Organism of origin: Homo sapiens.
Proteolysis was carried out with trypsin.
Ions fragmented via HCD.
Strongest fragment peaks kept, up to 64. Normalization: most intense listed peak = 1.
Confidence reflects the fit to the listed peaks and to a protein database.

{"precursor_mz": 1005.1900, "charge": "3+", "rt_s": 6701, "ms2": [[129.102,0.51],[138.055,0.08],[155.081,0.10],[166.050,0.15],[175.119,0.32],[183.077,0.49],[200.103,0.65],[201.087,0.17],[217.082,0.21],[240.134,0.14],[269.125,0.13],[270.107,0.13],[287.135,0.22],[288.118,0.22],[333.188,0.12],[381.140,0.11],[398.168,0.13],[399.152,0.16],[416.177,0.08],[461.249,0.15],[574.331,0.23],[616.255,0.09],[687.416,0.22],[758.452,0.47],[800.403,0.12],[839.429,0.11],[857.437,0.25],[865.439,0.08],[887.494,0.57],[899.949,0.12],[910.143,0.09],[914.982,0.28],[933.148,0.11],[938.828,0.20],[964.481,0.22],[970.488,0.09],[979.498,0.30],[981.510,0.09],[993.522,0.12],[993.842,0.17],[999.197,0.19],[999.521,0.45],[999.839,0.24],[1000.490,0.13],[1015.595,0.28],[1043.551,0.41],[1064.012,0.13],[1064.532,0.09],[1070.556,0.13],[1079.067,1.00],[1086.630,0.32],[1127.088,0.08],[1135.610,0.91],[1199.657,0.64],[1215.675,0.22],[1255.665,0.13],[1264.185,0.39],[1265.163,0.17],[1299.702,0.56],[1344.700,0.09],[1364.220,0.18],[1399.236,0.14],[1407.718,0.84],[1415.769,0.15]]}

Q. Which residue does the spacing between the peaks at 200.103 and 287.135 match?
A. The spacing of 87.032 matches serine (S), whose residue mass is 87.032.

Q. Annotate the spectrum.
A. 175.119 y1, 183.077 b2-NH3, 200.103 b2, 201.087 internal EA, 217.082 internal SE, 269.125 b3-H2O, 270.107 b3-NH3, 287.135 b3, 288.118 internal SEA, 333.188 y3, 398.168 b4-H2O, 399.152 b4-NH3, 416.177 b4, 461.249 y4, 574.331 y5, 616.255 b6, 687.416 y6, 758.452 y7, 839.429 b8-H2O, 857.437 b8, 887.494 y8, 899.949 b16^2, 914.982 y16^2, 938.828 y25^3, 964.481 b17^2, 970.488 y17-H2O^2, 979.498 y17^2, 981.510 y26^3, 999.197 precursor-H2O^3, 999.521 precursor-NH3^3, 1015.595 y9, 1043.551 y18^2, 1070.556 y19-NH3^2, 1079.067 y19^2, 1086.630 y10, 1127.088 y20-NH3^2, 1135.610 y20^2, 1199.657 y21^2, 1215.675 y11, 1255.665 y22-NH3^2, 1264.185 y22^2, 1299.702 y23^2, 1344.700 y12, 1364.220 y24^2, 1399.236 y25-NH3^2

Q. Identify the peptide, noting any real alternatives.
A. AQSEAEKLAKERQEAEEAKEALLQASR - 0.99